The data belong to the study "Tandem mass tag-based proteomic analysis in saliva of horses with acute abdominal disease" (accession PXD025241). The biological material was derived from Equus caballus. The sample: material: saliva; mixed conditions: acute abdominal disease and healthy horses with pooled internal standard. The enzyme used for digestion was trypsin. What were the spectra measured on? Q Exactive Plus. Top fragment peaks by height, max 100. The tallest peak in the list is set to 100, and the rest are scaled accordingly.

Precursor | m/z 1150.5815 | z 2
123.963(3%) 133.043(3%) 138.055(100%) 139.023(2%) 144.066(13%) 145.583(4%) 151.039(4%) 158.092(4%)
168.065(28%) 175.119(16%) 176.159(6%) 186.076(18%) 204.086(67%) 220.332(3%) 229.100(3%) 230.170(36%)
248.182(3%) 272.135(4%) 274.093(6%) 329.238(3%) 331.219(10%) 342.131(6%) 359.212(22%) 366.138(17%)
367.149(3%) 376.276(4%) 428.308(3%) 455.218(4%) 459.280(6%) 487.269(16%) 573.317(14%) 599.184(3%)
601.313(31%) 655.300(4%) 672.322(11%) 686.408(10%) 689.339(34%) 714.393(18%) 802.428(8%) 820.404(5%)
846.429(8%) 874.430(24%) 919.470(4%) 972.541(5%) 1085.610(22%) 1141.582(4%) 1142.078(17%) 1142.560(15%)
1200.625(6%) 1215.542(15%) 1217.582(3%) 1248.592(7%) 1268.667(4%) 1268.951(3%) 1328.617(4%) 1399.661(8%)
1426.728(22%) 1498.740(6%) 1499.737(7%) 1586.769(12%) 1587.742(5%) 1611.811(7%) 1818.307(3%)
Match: (tmt)-EQNIC(cam)PEDLAVIPMTANR
Match confidence: 0.99
Other contenders: n/a
Modified residues: a TMT 6/10/11-plex tag on the N-terminus and carbamidomethylation on C5
Monoisotopic mass: 2299.1503 Da
Mass error: -0.8 ppm
Backbone bonds with an ion: 12 of 17
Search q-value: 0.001
Protein match: Prolactin-inducible protein homolog (PIP, F6V6R7)
Position in protein: 119-136
Residues whose order the peaks leave open: P6-E7, P13-N17
Labelled peaks:
133.043 → imm C(cam)
158.092 → y1-NH3
175.119 → y1
229.100 → internal-PM
230.170 → whole tag
272.135 → y2-NH3
331.219 → a1
342.131 → internal-PED
359.212 → b1
459.280 → a2
487.269 → b2
573.317 → a3
601.313 → b3
672.322 → y6-NH3
689.339 → y6
714.393 → b4
802.428 → y7
846.429 → a5
874.430 → b5
972.541 → y9
1085.610 → y10
1141.582 → prec-H2O²⁺
1142.078 → prec-NH3²⁺
1200.625 → y11
1215.542 → b8
1328.617 → b9
1399.661 → b10
1426.728 → y13
1498.740 → b11
1499.737 → b11 isotope
1586.769 → y14
1611.811 → b12